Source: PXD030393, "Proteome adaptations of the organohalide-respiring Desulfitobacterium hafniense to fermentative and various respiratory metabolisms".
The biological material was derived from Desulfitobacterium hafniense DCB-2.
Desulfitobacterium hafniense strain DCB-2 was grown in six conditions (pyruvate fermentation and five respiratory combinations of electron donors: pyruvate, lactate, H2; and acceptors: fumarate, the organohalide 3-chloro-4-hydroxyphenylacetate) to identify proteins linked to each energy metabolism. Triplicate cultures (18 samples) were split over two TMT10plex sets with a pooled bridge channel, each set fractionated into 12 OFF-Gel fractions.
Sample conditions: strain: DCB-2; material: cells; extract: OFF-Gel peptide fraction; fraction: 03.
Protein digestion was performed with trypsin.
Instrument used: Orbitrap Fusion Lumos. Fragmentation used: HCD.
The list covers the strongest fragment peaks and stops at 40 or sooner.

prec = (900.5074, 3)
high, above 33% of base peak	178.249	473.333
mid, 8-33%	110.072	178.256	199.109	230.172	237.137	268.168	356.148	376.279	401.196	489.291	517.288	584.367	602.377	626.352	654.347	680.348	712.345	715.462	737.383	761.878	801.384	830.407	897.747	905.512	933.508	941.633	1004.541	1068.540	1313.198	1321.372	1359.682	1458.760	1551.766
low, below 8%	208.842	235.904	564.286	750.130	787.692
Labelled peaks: 376.279 is y1 | 473.333 is y2 | 602.377 is y3 | 715.462 is y4 | 941.633 is y6 | 517.288 is b3 | 654.347 is b4 | 801.384 is b5 | 401.196 is b5++ | 1068.540 is b8 | 712.345 is b11++ | 761.878 is b12++ | 830.407 is b13++ | 584.367 is y3-H2O | 737.383 is b5-CH4SO | 933.508 is b7-CH4SO | 1004.541 is b8-CH4SO | 1359.682 is b11-CH4SO | 1458.760 is b12-CH4SO | 489.291 is a3 | 626.352 is a4 | 237.137 is VH internal | 268.168 is PVA internal | 356.148 is PEE internal | 110.072 is imm. H | 230.172 is cleaved tag
Sequences that fit:
  (+229.16)-GTEHM(+15.99)PVAPEEVHVLLIEPK(+229.16) [0.99]
Mods: a TMT 6/10/11-plex tag on the N-terminus, oxidation on M5 and a TMT 6/10/11-plex tag on K20
Chemical formula: C116[13C]8H201N27[15N]2O35S
Monoisotopic mass: 2698.4770 Da
Precursor error: +8.7 ppm
Explained intensity: 73%
Backbone bonds with an ion: 12 of 19
Protein match: Cupin 2 conserved barrel domain protein (Dhaf_4683, B8FXS9)
Location: 85-104
Observed mass: 2698.500 Da